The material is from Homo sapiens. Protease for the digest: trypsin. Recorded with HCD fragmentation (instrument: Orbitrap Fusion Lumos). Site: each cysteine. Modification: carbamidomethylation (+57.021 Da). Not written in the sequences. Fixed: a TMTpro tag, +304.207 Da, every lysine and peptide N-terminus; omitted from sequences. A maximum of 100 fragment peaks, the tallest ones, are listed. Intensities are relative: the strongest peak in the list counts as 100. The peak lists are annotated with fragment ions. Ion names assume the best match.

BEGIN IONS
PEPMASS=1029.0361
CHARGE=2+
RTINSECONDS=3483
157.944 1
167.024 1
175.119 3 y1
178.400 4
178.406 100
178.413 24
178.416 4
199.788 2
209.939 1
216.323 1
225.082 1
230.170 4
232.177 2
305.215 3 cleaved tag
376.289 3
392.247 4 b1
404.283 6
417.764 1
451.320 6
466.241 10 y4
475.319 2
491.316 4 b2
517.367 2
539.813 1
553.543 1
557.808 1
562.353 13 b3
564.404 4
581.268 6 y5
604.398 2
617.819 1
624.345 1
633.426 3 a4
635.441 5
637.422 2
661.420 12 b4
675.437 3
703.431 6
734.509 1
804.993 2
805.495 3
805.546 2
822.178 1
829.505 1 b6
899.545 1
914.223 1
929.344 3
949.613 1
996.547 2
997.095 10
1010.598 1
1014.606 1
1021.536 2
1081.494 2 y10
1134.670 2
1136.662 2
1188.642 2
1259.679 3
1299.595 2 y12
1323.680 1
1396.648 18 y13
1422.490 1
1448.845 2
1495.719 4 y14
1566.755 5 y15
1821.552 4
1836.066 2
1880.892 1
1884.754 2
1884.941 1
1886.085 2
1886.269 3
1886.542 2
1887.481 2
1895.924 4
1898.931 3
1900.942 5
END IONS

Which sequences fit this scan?
SVAVPAFSQGLDDYGAR (0.99)

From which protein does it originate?
BAR/IMD domain-containing adapter protein 2 (BAIAP2, Q9UQB8), residues 492 to 508.

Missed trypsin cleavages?
Zero.

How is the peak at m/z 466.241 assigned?
m/z 466.241 = y4; the last 4 residues (YGAR), charge 1+.